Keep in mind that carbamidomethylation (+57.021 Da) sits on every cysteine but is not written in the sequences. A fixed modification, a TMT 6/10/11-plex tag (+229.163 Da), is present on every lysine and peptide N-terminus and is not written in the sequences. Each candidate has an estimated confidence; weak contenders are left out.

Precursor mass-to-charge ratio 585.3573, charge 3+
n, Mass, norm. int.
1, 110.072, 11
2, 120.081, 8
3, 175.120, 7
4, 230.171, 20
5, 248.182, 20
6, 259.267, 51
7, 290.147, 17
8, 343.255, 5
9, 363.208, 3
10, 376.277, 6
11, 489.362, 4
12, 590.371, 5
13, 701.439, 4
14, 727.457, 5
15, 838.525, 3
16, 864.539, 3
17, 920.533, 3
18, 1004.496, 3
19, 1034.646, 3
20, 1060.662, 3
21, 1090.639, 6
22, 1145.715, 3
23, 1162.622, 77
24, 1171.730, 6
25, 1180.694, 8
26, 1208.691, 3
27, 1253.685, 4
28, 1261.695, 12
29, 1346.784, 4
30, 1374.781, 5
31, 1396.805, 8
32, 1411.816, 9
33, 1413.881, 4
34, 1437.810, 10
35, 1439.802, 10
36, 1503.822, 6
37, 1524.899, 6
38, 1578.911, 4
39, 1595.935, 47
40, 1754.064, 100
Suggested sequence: no confident match

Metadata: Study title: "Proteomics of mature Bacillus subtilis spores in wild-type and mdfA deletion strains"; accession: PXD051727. The sample derives from Bacillus subtilis PY79. The sample: strain: PY79; material: mature spores; extract: high pH reversed-phase peptide fraction; fraction: 7. Protease used: trypsin. Run on Orbitrap Fusion.